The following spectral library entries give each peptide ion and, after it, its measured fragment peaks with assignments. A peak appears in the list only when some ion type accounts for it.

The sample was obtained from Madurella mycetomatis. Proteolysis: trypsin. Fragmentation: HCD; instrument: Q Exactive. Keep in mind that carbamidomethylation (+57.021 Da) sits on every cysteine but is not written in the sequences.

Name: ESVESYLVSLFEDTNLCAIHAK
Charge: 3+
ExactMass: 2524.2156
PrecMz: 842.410
[159.113] 2490 = SV-28 internal
[181.108] 1569 = HA-28 internal
[187.108] 2090 = SV internal
[189.087] 2969 = a2
[199.072] 9722 = b2-18
[201.123] 5283 = y2-17
[209.103] 6167 = HA internal
[213.160] 2177 = LV internal
[217.082] 5298 = b2
[218.150] 2113 = y2
[223.108] 4741 = SY-28 internal
[229.117] 4170 = VE internal
[249.123] 2874 = FE-28 internal
[249.160] 2620 = YL-28 internal
[251.103] 4756 = SY internal
[277.120] 1898 = FE internal
[277.153] 2722 = YL internal
[282.182] 3982 = LVS-18 internal
[298.140] 6299 = b3-18
[300.192] 2546 = LVS internal
[337.196] 2073 = y3-18
[346.174] 2830 = SYL-18 internal
[355.208] 10000 = y3
[362.135] 4202 = ESY-18 internal
[364.186] 3125 = SYL internal
[380.142] 2213 = ESY internal
[392.144] 2363 = FED internal
[427.181] 2289 = b4-18
[468.293] 3760 = y4
[539.329] 4138 = y5
[677.281] 2585 = b6-18
[699.360] 7090 = y6
[812.444] 2480 = y7
[1027.534] 3718 = y9
[1142.563] 6265 = y10
[1253.593] 2976 = y11-18
[1271.597] 3889 = y11
[1418.673] 7837 = y12
[1618.786] 3374 = y14
ID confidence: secure